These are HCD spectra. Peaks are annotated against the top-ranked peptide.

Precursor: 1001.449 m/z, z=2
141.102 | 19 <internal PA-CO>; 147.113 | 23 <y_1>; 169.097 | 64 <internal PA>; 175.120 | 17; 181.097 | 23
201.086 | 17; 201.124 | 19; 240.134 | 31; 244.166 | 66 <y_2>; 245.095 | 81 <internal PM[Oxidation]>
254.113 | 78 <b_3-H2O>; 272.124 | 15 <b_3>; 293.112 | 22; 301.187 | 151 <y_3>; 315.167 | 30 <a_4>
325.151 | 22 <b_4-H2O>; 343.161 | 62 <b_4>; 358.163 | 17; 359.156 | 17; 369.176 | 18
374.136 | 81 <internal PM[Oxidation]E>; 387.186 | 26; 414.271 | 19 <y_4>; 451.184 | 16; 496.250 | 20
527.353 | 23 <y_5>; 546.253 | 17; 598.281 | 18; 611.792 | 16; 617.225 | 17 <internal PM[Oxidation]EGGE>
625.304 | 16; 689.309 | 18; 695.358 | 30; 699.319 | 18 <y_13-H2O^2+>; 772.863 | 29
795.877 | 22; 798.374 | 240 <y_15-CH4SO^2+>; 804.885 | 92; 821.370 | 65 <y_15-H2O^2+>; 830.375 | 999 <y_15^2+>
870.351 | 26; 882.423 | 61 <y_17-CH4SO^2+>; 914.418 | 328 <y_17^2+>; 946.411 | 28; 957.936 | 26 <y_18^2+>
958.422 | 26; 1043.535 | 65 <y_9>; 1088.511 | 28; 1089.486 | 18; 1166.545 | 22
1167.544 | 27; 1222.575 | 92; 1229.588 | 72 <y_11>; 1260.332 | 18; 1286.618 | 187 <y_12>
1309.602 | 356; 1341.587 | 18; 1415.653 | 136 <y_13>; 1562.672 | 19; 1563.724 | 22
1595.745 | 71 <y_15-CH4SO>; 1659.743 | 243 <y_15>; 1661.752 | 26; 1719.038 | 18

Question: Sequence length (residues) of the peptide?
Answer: 19 residues.

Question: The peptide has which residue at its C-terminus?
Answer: Lysine (K)

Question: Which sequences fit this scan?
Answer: SSPAPM[Oxidation]EGGEEEEELLGPK [99%]